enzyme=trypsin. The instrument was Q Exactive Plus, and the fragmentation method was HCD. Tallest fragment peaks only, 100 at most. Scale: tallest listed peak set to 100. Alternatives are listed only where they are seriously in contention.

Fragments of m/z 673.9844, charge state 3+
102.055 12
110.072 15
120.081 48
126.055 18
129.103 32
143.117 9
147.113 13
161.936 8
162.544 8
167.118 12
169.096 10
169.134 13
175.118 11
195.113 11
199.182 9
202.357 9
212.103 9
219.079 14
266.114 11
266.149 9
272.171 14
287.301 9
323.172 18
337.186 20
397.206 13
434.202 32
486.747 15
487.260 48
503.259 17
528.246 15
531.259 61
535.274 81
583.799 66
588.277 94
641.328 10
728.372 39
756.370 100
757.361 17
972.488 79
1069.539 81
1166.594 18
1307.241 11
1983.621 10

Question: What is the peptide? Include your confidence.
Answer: (-17.03)-QGPVS(+79.97)PGPAPPPSFIMSYK
Conf.: 98%
Lower-ranked matches: nothing close

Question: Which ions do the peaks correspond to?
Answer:
mz,ion
147.113,y1
397.206,y3
528.246,y4
641.328,y5
972.488,y8
486.747,y8^2
1069.539,y9
535.274,y9^2
1166.594,y10
583.799,y10^2
266.114,b3
129.103,y1-18
434.202,b5-98
531.259,b6-98
588.277,b7-98
756.370,b9-98
167.118,internal PP-28
169.096,internal PA
195.113,internal PP
219.079,internal MS
266.149,internal PAP
323.172,internal PGPA
120.081,imm. F

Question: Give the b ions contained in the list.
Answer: b3.